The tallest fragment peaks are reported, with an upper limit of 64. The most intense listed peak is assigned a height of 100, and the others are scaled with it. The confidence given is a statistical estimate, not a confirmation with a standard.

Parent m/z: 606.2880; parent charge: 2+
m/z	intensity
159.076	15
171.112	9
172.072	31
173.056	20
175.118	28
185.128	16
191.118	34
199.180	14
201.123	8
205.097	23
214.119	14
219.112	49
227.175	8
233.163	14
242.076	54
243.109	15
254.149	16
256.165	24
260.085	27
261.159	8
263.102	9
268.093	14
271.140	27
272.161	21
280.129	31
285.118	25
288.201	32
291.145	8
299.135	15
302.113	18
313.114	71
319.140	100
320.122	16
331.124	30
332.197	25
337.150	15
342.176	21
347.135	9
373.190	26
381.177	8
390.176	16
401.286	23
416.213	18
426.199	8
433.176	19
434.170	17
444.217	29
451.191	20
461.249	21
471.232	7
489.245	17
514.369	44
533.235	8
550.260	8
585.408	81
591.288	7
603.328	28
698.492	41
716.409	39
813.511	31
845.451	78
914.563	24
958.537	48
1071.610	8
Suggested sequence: GDSALFAVNGFN - very high, 99%
Molecular formula: C54H78N14O18; Error: -0.3 ppm; Bonds covered: 9 of 11; Observed mass: 1210.561 Da; Specificity: one end was not made by the enzyme
Ions assigned: 173.056 (b2) | 242.076 (b3-18) | 254.149 (int(SAL-18)) | 260.085 (b3) | 263.102 (y2-17) | 271.140 (int(VNG)) | 272.161 (int(SAL)) | 280.129 (y2) | 313.114 (b4-18) | 319.140 (y3-18) | 320.122 (y3-17) | 331.124 (b4) | 332.197 (int(ALF)) | 337.150 (y3) | 342.176 (int(AVNG)) | 416.213 (a5) | 426.199 (b5-18) | 434.170 (y4-17) | 444.217 (b5) | 451.191 (y4) | 533.235 (y5-17) | 550.260 (y5) | 591.288 (b6)

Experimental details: The sample was obtained from Rattus norvegicus. Sample details: material: beta cell line (insulinoma cells); extract: anti-FLAG co-immunoprecipitate, on-bead tryptic digest. Digestion protease: trypsin. Note that the data were acquired on Q Exactive with HCD fragmentation.